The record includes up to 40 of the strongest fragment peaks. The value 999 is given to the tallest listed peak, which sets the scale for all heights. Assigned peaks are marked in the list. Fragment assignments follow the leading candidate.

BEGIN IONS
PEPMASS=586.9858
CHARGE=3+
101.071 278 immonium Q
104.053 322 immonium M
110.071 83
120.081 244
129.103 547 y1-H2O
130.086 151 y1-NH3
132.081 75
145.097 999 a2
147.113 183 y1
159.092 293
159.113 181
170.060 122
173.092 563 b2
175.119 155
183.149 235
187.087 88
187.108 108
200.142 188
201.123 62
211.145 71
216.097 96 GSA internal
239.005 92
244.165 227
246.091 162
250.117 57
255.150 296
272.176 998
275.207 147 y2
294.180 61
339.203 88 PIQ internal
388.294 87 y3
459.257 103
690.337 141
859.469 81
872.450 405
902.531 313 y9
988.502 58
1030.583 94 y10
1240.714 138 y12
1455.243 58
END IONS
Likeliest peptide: TAMNTPIQGSAADIIKK
Estimated confidence: 0.90
PTMs: none; Error: +0.6 ppm; Matched intensity: 46%; Backbone bonds with an ion: 7 of 16; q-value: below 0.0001; Source protein: DNA polymerase I (polA, O34996); Taxon: Bacillus subtilis; Measured neutral mass: 1757.936 Da; Order not fixed by the main ion series: T1-A2, M3-T5, P6-I7, G9-I14

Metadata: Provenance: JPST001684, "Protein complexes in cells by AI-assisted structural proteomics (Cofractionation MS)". The origin of the sample is Bacillus subtilis subsp. subtilis str. 168. The sample: strain: 168. The enzyme used for digestion was trypsin. Tandem mass spectra were obtained on Q Exactive.